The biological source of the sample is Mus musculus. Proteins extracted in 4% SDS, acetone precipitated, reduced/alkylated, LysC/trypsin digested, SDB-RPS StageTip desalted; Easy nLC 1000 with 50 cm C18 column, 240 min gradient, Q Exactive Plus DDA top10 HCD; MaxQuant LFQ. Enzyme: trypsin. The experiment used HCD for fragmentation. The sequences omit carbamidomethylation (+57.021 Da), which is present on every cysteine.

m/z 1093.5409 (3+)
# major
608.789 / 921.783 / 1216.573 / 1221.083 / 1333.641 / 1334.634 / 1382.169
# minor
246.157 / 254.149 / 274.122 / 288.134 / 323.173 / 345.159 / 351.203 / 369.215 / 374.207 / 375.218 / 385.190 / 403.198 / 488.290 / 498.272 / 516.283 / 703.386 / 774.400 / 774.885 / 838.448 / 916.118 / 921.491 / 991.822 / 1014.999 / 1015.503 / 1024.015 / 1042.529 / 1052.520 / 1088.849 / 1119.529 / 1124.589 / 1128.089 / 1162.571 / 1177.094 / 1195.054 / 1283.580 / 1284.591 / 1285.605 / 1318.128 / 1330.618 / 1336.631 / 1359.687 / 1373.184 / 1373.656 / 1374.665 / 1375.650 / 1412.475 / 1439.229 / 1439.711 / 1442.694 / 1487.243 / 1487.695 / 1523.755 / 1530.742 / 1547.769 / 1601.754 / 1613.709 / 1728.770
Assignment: FSAPLPPQPWEGVRDASINPPMCLQDVEK (0.90)
Modified residues: only the fixed ones | Calculated mass: 3277.5900 Da | Backbone bonds with an ion: 11 of 28 | Source protein: Carboxylesterase 3B (Ces3b, Q8VCU1) | Precursor neutral mass: 3277.601 Da | Order not fixed by the main ion series: F1-S2, P7-Q8, P9-E11, G12-A16, S17-I18, P21-K29
Marked peaks: 1119.53 y9 | 1216.57 y10 | 608.79 y10(2+) | 1330.62 y11 | 1530.74 y13 | 1015.00 y18(2+) | 1221.08 y21(2+) | 1333.64 y23(2+) | 1382.17 y24(2+) | 1487.24 y26(2+) | 991.82 y26(3+) | 1015.50 y27(3+) | 403.20 b4 | 516.28 b5 | 838.45 b8 | 1373.66 y24-NH3(2+) | 288.13 b3-H2O | 385.19 b4-H2O | 498.27 b5-H2O | 488.29 a5 | 274.12 int. CL | 323.17 int. PPQ | 369.22 int. SAPL